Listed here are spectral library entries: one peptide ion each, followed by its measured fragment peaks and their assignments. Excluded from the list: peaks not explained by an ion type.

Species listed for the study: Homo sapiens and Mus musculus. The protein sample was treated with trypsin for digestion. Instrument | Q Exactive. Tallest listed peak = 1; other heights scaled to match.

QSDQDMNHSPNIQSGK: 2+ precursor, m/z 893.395
(884.886 : 1.00) (precursor-NH3++) / (884.391 : 0.42) (precursor-H2O++) / (291.166 : 0.36) (y3) /
(743.405 : 0.34) (y7) / (830.439 : 0.25) (y8) / (967.490 : 0.19) (y9) /
(557.183 : 0.18) (b5-NH3) / (419.223 : 0.16) (y4) / (1026.357 : 0.16) (b9-NH3) /
(129.102 : 0.13) (y1-H2O) / (204.133 : 0.12) (y2) / (402.196 : 0.12) (y4-NH3) /
(147.112 : 0.11) (y1) / (939.330 : 0.10) (b8-NH3) / (728.334 : 0.08) (y13++) /
(1043.383 : 0.08) (b9) / (556.197 : 0.08) (b5-H2O) / (820.862 : 0.07) (y15-NH3++) /
(956.344 : 0.06) (b8) / (442.154 : 0.06) (b4-NH3) / (1081.539 : 0.06) (y10) /
(1237.451 : 0.06) (b11-NH3) / (313.112 : 0.05) (b3-H2O) / (675.273 : 0.05) (b12-H2O++)
Est. probability: 0.99

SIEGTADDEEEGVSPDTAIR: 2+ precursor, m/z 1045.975
(759.399 : 1.00) (y7) / (672.367 : 0.53) (y6) / (915.488 : 0.51) (y9) /
(173.128 : 0.31) (a2) / (1533.672 : 0.25) (y14 13C) / (1603.709 : 0.22) (y15) /
(1173.575 : 0.21) (y11) / (1532.667 : 0.21) (y14) / (175.119 : 0.20) (y1) /
(201.123 : 0.19) (b2) / (460.289 : 0.18) (y4) / (1417.647 : 0.14) (y13) /
(858.469 : 0.11) (y8) / (470.225 : 0.09) (b5-H2O) / (270.109 : 0.08) (int(EGT-H2O)) /
(1302.633 : 0.08) (y12) / (288.119 : 0.07) (int(EGT)) / (288.204 : 0.06) (y2) /
(330.168 : 0.06) (b3) / (541.264 : 0.06) (b6-H2O) / (359.241 : 0.06) (y3) /
(1026.531 : 0.05) (y10-H2O) / (1514.679 : 0.04) (y14-H2O)
Est. probability: 0.99

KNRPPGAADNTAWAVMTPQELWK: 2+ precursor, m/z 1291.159
(800.430 : 1.00) (y6) / (1282.651 : 0.58) (precursor-NH3++) / (907.476 : 0.46) (b9) /
(1125.562 : 0.44) (b21++ 13C) / (1781.878 : 0.40) (b17) / (901.477 : 0.29) (y7) /
(1549.785 : 0.28) (b15) / (1125.063 : 0.28) (b21++) / (1069.019 : 0.27) (b20++ 13C) /
(399.247 : 0.27) (b3) / (1680.833 : 0.25) (b16) / (1032.518 : 0.24) (y8) /
(468.247 : 0.23) (int(PQEL)) / (1218.105 : 0.22) (b22++) / (355.161 : 0.22) (int(PQE)) /
(333.192 : 0.21) (y2) / (1675.832 : 0.20) (y14 13C) / (446.276 : 0.20) (y3) /
(1763.868 : 0.20) (b17-H2O) / (1450.712 : 0.19) (b14) / (1068.520 : 0.19) (b20++) /
(1227.606 : 0.18) (y22++ 13C) / (1674.843 : 0.15) (y14) / (1379.687 : 0.15) (b13) /
(1131.587 : 0.14) (y9) / (575.320 : 0.14) (y4) / (1193.597 : 0.13) (b12) /
(891.440 : 0.12) (b17++) / (1202.628 : 0.11) (y10) / (226.119 : 0.11) (b2-NH3) /
(1227.100 : 0.10) (y22++) / (1753.887 : 0.10) (a17)
Est. probability: 0.99